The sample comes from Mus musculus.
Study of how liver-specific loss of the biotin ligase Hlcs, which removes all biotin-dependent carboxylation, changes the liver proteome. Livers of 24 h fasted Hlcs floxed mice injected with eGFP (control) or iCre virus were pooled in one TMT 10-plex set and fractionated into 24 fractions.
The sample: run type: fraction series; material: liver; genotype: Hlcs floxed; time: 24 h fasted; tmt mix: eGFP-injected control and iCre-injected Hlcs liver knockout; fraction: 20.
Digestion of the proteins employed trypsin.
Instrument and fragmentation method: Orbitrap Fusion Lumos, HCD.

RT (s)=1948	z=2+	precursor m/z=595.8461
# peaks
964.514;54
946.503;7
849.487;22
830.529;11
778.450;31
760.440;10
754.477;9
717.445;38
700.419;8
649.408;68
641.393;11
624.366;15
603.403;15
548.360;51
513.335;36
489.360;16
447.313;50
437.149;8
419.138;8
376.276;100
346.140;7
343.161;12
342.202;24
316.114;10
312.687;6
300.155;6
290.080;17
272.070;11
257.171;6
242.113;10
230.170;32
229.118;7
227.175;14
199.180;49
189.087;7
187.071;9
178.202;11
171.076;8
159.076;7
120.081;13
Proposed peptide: LIDAETTAK[TMT6plex] (very high, 99%)
Modified residues: a TMT 6/10/11-plex tag on K9
Calculated mass: 1189.6757 Da
Mass error: +1.6 ppm
Matched intensity: 66%
Backbone bonds with an ion: 7 of 8
Protein match: Triokinase/FMN cyclase (Tkfc, Q8VC30)
Taxon: Mus musculus
Neutral mass: 1189.678 Da
Marked peaks: [(159.08, "DA-CO internal"), (187.07, "DA internal"), (199.18, "a2"), (227.18, "b2"), (229.12, "ID internal"), (230.17, "tag ion"), (300.16, "IDA internal"), (316.11, "DAE internal"), (342.20, "b3"), (376.28, "y1"), (447.31, "y2"), (548.36, "y3"), (649.41, "y4"), (760.44, "y5-H2O"), (778.45, "y5"), (849.49, "y6"), (946.50, "y7-H2O"), (964.51, "y7")]